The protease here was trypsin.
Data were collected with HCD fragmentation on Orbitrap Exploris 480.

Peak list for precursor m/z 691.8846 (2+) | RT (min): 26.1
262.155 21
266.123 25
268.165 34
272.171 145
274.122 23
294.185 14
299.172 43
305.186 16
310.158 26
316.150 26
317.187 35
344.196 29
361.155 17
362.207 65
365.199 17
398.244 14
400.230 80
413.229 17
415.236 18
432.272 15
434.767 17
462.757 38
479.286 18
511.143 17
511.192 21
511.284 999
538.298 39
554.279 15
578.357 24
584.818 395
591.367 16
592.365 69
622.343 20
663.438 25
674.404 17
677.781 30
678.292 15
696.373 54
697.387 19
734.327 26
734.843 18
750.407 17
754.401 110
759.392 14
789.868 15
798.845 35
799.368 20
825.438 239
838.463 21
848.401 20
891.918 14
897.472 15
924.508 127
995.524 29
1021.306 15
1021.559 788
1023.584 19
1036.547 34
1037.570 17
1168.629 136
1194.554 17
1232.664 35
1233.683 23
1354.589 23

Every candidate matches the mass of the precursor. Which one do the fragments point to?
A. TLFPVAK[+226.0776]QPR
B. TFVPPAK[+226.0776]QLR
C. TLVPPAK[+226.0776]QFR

A, peptide TLFPVAK[+226.0776]QPR.

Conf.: 90%
Peak annotations: 511.28 [y7(2+)]; 1021.56 [y7]; 584.82 [y8(2+)]; 825.44 [y5]; 272.17 [y2]; 1168.63 [y8]; 924.51 [y6]; 754.40 [y4]; 400.23 [y3]; 362.21 [b3]; 462.76 [y6(2+)]; 268.17 [int(PVA)]; 344.20 [b3-H2O]; 415.24 [int(FPVA)]